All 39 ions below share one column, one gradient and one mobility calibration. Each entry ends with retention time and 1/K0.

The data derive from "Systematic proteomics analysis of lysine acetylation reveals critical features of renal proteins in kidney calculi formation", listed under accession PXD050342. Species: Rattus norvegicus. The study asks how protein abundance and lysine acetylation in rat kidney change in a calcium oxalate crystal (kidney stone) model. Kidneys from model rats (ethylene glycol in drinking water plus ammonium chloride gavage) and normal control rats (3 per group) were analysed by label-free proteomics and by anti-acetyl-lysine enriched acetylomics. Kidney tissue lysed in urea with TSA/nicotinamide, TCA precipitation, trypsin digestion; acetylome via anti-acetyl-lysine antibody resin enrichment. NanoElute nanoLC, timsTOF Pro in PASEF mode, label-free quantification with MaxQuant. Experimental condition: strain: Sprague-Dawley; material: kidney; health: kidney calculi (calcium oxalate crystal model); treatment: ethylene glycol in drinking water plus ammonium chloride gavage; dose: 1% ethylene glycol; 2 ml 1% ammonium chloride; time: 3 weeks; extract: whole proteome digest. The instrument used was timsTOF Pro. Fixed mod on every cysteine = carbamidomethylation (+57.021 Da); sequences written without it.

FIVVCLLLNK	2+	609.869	81.0	0.937
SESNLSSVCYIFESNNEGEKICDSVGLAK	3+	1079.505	70.5	1.087
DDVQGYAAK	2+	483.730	10.3	0.852
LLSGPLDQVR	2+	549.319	43.0	0.903
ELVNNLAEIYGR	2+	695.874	59.4	1.009
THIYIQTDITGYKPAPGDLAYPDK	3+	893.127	54.6	1.056
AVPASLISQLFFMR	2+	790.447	84.3	1.067
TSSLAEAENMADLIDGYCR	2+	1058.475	77.1	1.229
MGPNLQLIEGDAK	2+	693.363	54.4	1.005
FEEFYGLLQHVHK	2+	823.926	57.3	1.150
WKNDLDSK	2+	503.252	10.3	0.858
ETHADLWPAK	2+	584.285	25.7	0.925
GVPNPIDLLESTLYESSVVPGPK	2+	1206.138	86.6	1.320
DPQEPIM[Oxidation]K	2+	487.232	10.2	0.849
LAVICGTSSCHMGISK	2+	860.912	33.1	1.152
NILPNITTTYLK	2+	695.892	72.3	1.039
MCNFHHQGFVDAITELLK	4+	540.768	77.6	0.850
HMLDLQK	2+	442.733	16.9	0.846
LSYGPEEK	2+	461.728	14.2	0.823
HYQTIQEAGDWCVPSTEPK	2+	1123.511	42.9	1.237
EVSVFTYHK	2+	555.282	27.1	0.906
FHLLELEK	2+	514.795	46.6	0.893
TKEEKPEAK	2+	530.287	4.0	0.839
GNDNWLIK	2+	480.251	40.1	0.818
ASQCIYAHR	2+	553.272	8.4	0.900
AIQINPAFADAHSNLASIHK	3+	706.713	47.6	0.963
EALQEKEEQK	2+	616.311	6.5	0.971
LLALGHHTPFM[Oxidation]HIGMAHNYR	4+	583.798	37.0	0.901
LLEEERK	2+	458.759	8.1	0.854
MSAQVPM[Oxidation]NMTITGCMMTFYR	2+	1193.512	76.4	1.295
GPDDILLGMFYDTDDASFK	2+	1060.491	82.7	1.220
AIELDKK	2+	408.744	9.3	0.769
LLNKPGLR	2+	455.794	13.7	0.842
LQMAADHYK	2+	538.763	12.3	0.903
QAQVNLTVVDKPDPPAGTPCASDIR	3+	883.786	46.7	1.010
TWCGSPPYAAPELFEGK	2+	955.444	67.9	1.160
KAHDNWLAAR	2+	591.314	13.4	0.932
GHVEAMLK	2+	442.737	12.1	0.838
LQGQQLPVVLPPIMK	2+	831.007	78.8	1.116